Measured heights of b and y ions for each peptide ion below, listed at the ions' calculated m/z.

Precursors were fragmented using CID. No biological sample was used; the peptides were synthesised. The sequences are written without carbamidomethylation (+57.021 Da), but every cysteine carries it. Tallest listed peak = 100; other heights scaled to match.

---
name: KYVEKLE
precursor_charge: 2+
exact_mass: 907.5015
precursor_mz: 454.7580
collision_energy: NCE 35
data:
- mz: 148.060
  intensity: 9
  annotation: "y1"
- mz: 261.145
  intensity: 12
  annotation: "y2"
- mz: 292.166
  intensity: 9
  annotation: "b2"
- mz: 381.231
  intensity: 14
  annotation: "b6²⁺"
- mz: 389.239
  intensity: 15
  annotation: "y3"
- mz: 390.711
  intensity: 10
  annotation: "y6²⁺"
- mz: 391.234
  intensity: 5
  annotation: "b3"
- mz: 518.282
  intensity: 16
  annotation: "y4"
- mz: 520.277
  intensity: 11
  annotation: "b4"
- mz: 617.350
  intensity: 58
  annotation: "y5"
- mz: 648.372
  intensity: 16
  annotation: "b5"
- mz: 761.456
  intensity: 14
  annotation: "b6"
- mz: 780.414
  intensity: 100
  annotation: "y6"

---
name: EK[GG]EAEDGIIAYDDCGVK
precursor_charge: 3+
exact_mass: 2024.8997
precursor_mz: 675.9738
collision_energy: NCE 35
data:
- mz: 246.181
  intensity: 2
  annotation: "y2"
- mz: 251.119
  intensity: 1
  annotation: "b3²⁺"
- mz: 286.637
  intensity: 4
  annotation: "b4²⁺"
- mz: 289.634
  intensity: 1
  annotation: "y5²⁺"
- mz: 303.203
  intensity: 6
  annotation: "y3"
- mz: 351.159
  intensity: 1
  annotation: "b5²⁺"
- mz: 372.188
  intensity: 5
  annotation: "b2"
- mz: 408.672
  intensity: 2
  annotation: "b6²⁺"
- mz: 428.679
  intensity: 6
  annotation: "y7²⁺"
- mz: 437.183
  intensity: 2
  annotation: "b7²⁺"
- mz: 463.233
  intensity: 8
  annotation: "y4"
- mz: 464.197
  intensity: 18
  annotation: "y8²⁺"
- mz: 493.725
  intensity: 29
  annotation: "b8²⁺"
- mz: 501.230
  intensity: 5
  annotation: "b3"
- mz: 520.740
  intensity: 27
  annotation: "y9²⁺"
- mz: 550.267
  intensity: 69
  annotation: "b9²⁺"
- mz: 572.267
  intensity: 24
  annotation: "b4"
- mz: 577.282
  intensity: 29
  annotation: "y10²⁺"
- mz: 578.260
  intensity: 21
  annotation: "y5"
- mz: 585.786
  intensity: 100
  annotation: "b10²⁺"
- mz: 605.792
  intensity: 3
  annotation: "y11²⁺"
- mz: 663.306
  intensity: 4
  annotation: "y12²⁺"
- mz: 667.317
  intensity: 39
  annotation: "b11²⁺"
- mz: 693.287
  intensity: 37
  annotation: "y6"
- mz: 701.310
  intensity: 6
  annotation: "b5"
- mz: 724.831
  intensity: 12
  annotation: "b12²⁺"
- mz: 727.827
  intensity: 2
  annotation: "y13²⁺"
- mz: 763.346
  intensity: 2
  annotation: "y14²⁺"
- mz: 782.344
  intensity: 6
  annotation: "b13²⁺"
- mz: 816.337
  intensity: 4
  annotation: "b6"
- mz: 827.867
  intensity: 4
  annotation: "y15²⁺"
- mz: 856.351
  intensity: 87
  annotation: "y7"
- mz: 862.359
  intensity: 6
  annotation: "b14²⁺"
- mz: 873.358
  intensity: 12
  annotation: "b7"
- mz: 890.870
  intensity: 4
  annotation: "b15²⁺"
- mz: 927.388
  intensity: 52
  annotation: "y8"
- mz: 940.404
  intensity: 3
  annotation: "b16²⁺"
- mz: 948.936
  intensity: 2
  annotation: "y16²⁺"
- mz: 986.443
  intensity: 38
  annotation: "b8"
- mz: 1040.472
  intensity: 13
  annotation: "y9"
- mz: 1099.527
  intensity: 6
  annotation: "b9"
- mz: 1153.556
  intensity: 3
  annotation: "y10"
- mz: 1170.564
  intensity: 3
  annotation: "b10"

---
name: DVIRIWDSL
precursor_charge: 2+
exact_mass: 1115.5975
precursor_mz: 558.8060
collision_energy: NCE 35
data:
- mz: 215.103
  intensity: 4
  annotation: "b2"
- mz: 219.134
  intensity: 6
  annotation: "y2"
- mz: 328.187
  intensity: 3
  annotation: "b3"
- mz: 334.161
  intensity: 7
  annotation: "y3"
- mz: 392.229
  intensity: 2
  annotation: "b6²⁺"
- mz: 449.743
  intensity: 2
  annotation: "b7²⁺"
- mz: 451.758
  intensity: 2
  annotation: "y7²⁺"
- mz: 484.288
  intensity: 15
  annotation: "b4"
- mz: 493.259
  intensity: 100
  annotation: "b8²⁺"
- mz: 501.293
  intensity: 6
  annotation: "y8²⁺"
- mz: 520.240
  intensity: 10
  annotation: "y4"
- mz: 597.372
  intensity: 13
  annotation: "b5"
- mz: 633.324
  intensity: 6
  annotation: "y5"
- mz: 783.451
  intensity: 23
  annotation: "b6"
- mz: 789.425
  intensity: 6
  annotation: "y6"
- mz: 898.478
  intensity: 11
  annotation: "b7"
- mz: 902.509
  intensity: 10
  annotation: "y7"
- mz: 985.510
  intensity: 9
  annotation: "b8"

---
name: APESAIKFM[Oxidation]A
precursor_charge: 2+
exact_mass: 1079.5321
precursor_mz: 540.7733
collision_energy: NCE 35
data:
- mz: 169.097
  intensity: 6
  annotation: "b2"
- mz: 237.090
  intensity: 2
  annotation: "y2"
- mz: 298.140
  intensity: 19
  annotation: "b3"
- mz: 313.173
  intensity: 2
  annotation: "y5²⁺"
- mz: 384.159
  intensity: 19
  annotation: "y3"
- mz: 385.172
  intensity: 9
  annotation: "b4"
- mz: 422.732
  intensity: 7
  annotation: "b8²⁺"
- mz: 456.209
  intensity: 32
  annotation: "b5"
- mz: 496.250
  intensity: 100
  annotation: "b9²⁺"
- mz: 505.255
  intensity: 82
  annotation: "y9²⁺"
- mz: 512.254
  intensity: 42
  annotation: "y4"
- mz: 569.293
  intensity: 24
  annotation: "b6"
- mz: 625.338
  intensity: 67
  annotation: "y5"
- mz: 696.375
  intensity: 18
  annotation: "y6"
- mz: 697.388
  intensity: 9
  annotation: "b7"
- mz: 783.407
  intensity: 36
  annotation: "y7"
- mz: 844.456
  intensity: 8
  annotation: "b8"
- mz: 912.450
  intensity: 33
  annotation: "y8"
- mz: 991.492
  intensity: 3
  annotation: "b9"